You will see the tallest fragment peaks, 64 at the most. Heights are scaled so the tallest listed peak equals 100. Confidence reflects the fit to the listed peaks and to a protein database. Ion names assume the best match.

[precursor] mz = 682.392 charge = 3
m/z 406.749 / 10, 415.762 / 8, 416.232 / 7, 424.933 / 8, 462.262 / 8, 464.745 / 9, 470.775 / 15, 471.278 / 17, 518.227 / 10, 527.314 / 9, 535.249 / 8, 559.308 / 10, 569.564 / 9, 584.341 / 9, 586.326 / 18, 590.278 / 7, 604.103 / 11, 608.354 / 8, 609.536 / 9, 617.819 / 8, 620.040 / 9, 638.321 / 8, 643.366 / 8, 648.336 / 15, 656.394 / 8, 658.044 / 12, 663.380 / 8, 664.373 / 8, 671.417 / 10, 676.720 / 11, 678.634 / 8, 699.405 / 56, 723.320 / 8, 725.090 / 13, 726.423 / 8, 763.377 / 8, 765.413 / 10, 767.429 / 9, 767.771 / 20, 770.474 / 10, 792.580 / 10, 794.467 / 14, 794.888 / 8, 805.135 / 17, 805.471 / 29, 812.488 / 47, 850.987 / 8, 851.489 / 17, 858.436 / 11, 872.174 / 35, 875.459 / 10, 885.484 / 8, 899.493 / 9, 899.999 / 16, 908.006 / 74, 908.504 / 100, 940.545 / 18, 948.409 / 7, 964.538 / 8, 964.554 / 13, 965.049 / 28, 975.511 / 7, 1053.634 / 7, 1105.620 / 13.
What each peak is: 406.749 (b8++), 462.262 (b9-NH3++), 470.775 (b9++), 471.278 (b9++ isotope), 527.314 (b10++), 535.249 (internal KEYN), 584.341 (b11++), 586.326 (b6), 676.720 (precursor-NH3+++), 699.405 (b7), 765.413 (y6), 794.467 (b8-H2O), 812.488 (b8), 850.987 (b15++), 899.493 (b16-NH3++), 899.999 (b16-NH3++ isotope), 908.006 (b16++), 908.504 (b16++ isotope), 940.545 (b9), 964.554 (b17++), 965.049 (b17++ isotope), 975.511 (y8-NH3), 1053.634 (b10), 1105.620 (y9)
Likeliest peptide: AAVKDTILQLNLKEYNLV - confident
PTMs: none; Formula: C93H157N23O28; Monoisotopic mass: 2044.1568 Da; Backbone bonds with an ion: 10 of 17

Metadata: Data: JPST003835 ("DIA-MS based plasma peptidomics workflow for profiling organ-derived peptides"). Origin (species): Mus musculus. Recorded for this sample: material: hippocampus; extract: endogenous peptide extract. Enzyme field: none; sample not digested. The instrument used was timsTOF HT.